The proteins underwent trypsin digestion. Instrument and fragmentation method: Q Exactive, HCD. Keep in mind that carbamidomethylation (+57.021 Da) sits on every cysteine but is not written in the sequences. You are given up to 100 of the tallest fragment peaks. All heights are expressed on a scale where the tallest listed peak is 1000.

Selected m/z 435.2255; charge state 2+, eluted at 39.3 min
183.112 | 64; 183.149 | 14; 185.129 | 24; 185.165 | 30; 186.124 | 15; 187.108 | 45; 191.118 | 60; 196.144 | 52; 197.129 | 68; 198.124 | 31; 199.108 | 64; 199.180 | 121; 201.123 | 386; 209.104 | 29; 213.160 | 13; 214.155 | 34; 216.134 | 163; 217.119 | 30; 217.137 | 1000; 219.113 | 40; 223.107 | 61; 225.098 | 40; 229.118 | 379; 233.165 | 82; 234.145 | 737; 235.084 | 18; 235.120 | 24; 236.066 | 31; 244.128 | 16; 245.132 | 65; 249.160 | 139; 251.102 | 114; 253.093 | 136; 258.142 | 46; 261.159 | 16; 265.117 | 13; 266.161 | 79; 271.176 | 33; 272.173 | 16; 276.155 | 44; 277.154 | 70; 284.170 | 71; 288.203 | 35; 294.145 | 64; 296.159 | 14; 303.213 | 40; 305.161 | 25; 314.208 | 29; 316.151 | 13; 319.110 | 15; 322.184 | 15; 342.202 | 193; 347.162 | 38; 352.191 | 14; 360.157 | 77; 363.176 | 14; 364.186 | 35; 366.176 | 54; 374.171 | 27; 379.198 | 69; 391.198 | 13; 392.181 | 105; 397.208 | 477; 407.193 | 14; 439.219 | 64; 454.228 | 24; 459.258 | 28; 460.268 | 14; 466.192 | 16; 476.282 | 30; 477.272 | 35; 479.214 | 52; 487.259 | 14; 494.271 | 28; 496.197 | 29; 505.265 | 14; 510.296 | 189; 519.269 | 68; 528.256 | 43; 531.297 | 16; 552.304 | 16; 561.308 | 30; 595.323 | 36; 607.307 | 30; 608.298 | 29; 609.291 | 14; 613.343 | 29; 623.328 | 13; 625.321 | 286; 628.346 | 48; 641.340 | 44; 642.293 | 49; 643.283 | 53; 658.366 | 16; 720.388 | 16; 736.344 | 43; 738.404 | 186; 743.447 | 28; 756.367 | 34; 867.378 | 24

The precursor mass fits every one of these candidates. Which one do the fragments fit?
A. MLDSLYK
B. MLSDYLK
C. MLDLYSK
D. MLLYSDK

The answer is MLDLYSK, option C. How many b and y ions match? 5 for A, 3 for B, 7 for C and 3 for D.

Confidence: very strong
Fragment assignments:
| m/z | ion |
|---|---|
| 201.123 | internal LD-CO |
| 216.134 | y2-H2O |
| 217.119 | y2-NH3 |
| 217.137 | a2 |
| 223.107 | internal YS-CO |
| 229.118 | internal LD |
| 234.145 | y2 |
| 245.132 | b2 |
| 249.160 | internal LY-CO |
| 251.102 | internal YS |
| 277.154 | internal LY |
| 342.202 | internal LDL |
| 360.157 | b3 |
| 364.186 | internal LYS |
| 379.198 | y3-H2O |
| 392.181 | internal DLY |
| 397.208 | y3 |
| 479.214 | internal DLYS |
| 505.265 | internal LDLY |
| 510.296 | y4 |
| 607.307 | y5-H2O |
| 608.298 | y5-NH3 |
| 625.321 | y5 |
| 720.388 | y6-H2O |
| 738.404 | y6 |